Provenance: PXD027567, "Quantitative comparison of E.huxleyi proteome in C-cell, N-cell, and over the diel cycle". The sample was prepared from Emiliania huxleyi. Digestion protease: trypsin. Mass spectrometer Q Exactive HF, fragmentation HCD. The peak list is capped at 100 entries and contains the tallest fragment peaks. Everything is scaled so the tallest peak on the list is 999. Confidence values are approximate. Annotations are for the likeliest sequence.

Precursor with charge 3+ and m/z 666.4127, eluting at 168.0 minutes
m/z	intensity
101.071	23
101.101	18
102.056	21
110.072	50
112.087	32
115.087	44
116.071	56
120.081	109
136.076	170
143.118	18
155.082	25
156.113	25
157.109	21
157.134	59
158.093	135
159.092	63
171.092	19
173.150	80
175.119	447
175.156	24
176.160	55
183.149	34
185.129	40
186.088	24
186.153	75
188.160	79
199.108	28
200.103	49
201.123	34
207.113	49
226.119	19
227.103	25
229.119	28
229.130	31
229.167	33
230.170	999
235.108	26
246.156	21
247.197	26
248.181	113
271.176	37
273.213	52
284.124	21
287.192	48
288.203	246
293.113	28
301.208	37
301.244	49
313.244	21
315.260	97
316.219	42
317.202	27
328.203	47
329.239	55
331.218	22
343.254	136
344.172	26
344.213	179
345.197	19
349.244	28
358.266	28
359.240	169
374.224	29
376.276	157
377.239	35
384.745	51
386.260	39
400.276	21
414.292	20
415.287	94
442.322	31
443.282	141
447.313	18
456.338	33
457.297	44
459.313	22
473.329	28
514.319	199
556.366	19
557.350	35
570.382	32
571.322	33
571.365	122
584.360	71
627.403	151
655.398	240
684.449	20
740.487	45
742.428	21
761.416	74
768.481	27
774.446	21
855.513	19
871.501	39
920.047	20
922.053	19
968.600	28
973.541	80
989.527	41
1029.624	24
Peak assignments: Imm-E = 102.056; Imm-R-NH3 = 112.087; y1-H2O = 157.109; y1-NH3 = 158.093; y1 = 175.119; tag ion = 230.170; y2-NH3 = 271.176; internal-GPE = 284.124; y2 = 288.203; a1 = 316.219; b1 = 344.213; a2 = 415.287; b2 = 443.282; b3 = 514.319; y5 = 571.322; b4 = 627.403; b5 = 740.487; b12++ = 855.513; b7 = 968.600; y7 = 1029.624
Possible peptides:
1. (+229.16)-NVAILLDTK(+229.16)GPEIR	99%
Modified residues: a TMT 6/10/11-plex tag on the N-terminus and a TMT 6/10/11-plex tag on K9
Precursor mass error: +3.8 ppm
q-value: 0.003
Observed mass: 1996.216 Da
Stretches of unproven order: L6-D7, T8-K9, G10-E12